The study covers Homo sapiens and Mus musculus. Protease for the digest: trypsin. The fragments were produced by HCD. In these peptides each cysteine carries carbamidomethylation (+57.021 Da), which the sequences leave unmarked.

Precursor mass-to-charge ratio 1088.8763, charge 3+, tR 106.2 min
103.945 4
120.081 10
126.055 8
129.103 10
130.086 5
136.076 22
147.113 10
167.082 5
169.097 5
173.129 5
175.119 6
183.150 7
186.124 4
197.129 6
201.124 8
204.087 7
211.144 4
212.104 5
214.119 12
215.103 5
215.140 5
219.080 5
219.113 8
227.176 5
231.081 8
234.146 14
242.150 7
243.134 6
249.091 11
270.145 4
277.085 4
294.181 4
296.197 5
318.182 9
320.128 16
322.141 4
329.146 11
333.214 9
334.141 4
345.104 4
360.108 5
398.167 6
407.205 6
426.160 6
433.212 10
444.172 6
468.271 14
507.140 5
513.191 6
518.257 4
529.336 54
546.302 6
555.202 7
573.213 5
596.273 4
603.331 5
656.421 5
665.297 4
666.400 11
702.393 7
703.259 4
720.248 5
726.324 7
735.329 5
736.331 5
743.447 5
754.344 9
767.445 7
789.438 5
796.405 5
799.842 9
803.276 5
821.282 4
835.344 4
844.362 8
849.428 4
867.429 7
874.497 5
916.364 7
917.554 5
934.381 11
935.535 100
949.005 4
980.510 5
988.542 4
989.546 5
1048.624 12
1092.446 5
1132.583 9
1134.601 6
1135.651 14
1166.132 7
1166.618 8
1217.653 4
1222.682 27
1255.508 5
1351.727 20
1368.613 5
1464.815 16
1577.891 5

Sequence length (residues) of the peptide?
It has 31 residues.

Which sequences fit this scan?
GGVDDEM[+15.9949]TLSAYITM[+15.9949]ALLESSLPATHPVVSK
Confidence: 0.99
Alternative assignments: none close

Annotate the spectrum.
935.535 [y(9)+]; 529.336 [y(5)+]; 1222.682 [y(12)+]; 136.076 [imm(Y)]; 1351.727 [y(13)+]; 1464.815 [y(14)+]; 320.128 [internal TM[+15.9949]A]; 1135.651 [y(11)+]; 234.146 [y(2)+]; 468.271 [y(9)++]; 1048.624 [y(10)+]; 214.119 [b(3)+]; 666.400 [y(6)+]; 934.381 [b(9)+]; 329.146 [b(4)+]; 249.091 [internal M[+15.9949]T]; 433.212 [internal ITM[+15.9949]A]; 147.113 [y(1)+]; 129.103 [y(1)-H2O+]; 333.214 [y(3)+]; 231.081 [internal M[+15.9949]T-H2O]; 201.124 [internal LS]; 555.202 [b(6)-H2O+]; 183.150 [internal LP-CO]; 916.364 [b(9)-H2O+]; 767.445 [y(7)+]; 1166.132 [y(22)++]; 197.129 [internal PV]; 444.172 [b(5)+]; 243.134 [internal LE]; 426.160 [b(5)-H2O+]; 407.205 [internal PATH]; 573.213 [b(6)+]; 1577.891 [y(15)+]; 215.140 [internal TL]; 219.080 [internal M[+15.9949]A]; 1368.613 [b(13)+]; 720.248 [b(7)+]; 169.097 [internal PA]; 130.086 [y(1)-NH3+]; 227.176 [internal LL]; 789.438 [y(15)++]; 173.129 [internal LS-CO]; 296.197 [internal PVV]; 803.276 [b(8)-H2O+]; 1092.446 [b(11)+]; 603.331 [y(12)-NH3++]; 215.103 [internal VD]; 360.108 [internal DDE]; 507.140 [internal DDEM[+15.9949]]; 1255.508 [b(12)+]; 277.085 [internal EM[+15.9949]]; 270.145 [internal PAT]; 949.005 [y(18)++]; 322.141 [internal SAY]; 186.124 [a(3)+]; 211.144 [internal LP]

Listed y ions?
y1, y2, y3, y5, y6, y7, y9, y10, y11, y12, y13, y14, y15, y18 and y22.

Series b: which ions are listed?
b3, b4, b5, b6, b7, b9, b11, b12 and b13.

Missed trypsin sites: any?
It has none.

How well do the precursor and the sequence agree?
m/z (calc) = 1088.8720; error = +4.0 ppm.